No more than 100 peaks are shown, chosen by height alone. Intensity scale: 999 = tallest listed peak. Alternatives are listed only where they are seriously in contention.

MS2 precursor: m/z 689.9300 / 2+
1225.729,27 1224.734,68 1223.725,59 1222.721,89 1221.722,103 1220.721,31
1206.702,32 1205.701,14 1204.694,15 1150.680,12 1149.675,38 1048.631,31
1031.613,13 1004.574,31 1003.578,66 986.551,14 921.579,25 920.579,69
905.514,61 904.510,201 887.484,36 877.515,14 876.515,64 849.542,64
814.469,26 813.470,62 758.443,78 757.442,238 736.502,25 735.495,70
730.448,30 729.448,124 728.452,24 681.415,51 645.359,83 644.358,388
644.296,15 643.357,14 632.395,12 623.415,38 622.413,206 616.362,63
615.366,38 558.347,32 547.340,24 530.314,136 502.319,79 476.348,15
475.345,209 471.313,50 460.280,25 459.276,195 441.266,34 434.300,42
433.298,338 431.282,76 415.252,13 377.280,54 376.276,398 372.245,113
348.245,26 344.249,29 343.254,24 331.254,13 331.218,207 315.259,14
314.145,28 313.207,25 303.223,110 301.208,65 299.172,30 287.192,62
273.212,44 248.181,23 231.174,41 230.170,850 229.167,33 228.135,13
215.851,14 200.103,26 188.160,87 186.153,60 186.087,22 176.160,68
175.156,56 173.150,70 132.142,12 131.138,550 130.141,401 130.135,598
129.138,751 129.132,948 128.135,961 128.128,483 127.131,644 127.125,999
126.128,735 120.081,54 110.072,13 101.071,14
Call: [TMT6plex]-TQANLFVK[TMT6plex]
Estimated probability: 99%
Formula: C58[13C]8H109N13[15N]2O16
Bonds covered: 7 of 7
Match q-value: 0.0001
Peak labels: y1 +K[TMT6plex] 376.28 | y2 +V 475.35 | y3 +F 622.41 | y4 +L 735.50 | y5 +N 849.54 | y6 +A 920.58 | y7 +Q 1048.63 | b1 +[TMT6plex]-T 331.22 | b2 +Q 459.28 | b3 +A 530.31 | b4 +N 644.36 | b5 +L 757.44 | b6 +F 904.51 | b7 +V 1003.58 | y7-NH3 1031.61 | b2-H2O 441.27 | b6-NH3 887.48 | b7-NH3 986.55 | a1 303.22 | a2 431.28 | a3 502.32 | a4 616.36 | a5 729.45 | a6 876.52 | precursor-NH3^2 681.42 | int AN 186.09 | int QA 200.10 | int NL 228.14 | int ANL 299.17 | int QAN 314.15 | immonium Q 101.07 | immonium F 120.08 | intact tag 230.17 | reporter 126.13 | reporter 127.13 | reporter 127.13 | reporter 128.13 | reporter 128.14 | reporter 129.13 | reporter 129.14 | reporter 130.14 | reporter 130.14 | reporter 131.14 | reporter M+1 132.14 | intact tag M+1 231.17 | y1 M+1 377.28 | b2 M+1 460.28 | y2 M+1 476.35 | y3 M+1 623.42 | b4 M+1 645.36 | a5 M+1 730.45 | y4 M+1 736.50 | b5 M+1 758.44 | a6 M+1 877.52 | b6 M+1 905.51 | y6 M+1 921.58 | b7 M+1 1004.57

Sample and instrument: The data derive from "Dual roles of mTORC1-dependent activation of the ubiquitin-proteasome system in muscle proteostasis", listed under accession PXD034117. Biological source: Mus musculus. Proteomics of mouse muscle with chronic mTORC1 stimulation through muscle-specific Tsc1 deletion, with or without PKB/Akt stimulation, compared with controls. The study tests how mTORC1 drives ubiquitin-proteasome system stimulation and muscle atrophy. Sample details: material: skeletal muscle. Digestion of the proteins employed trypsin. Recorded on Q Exactive HF.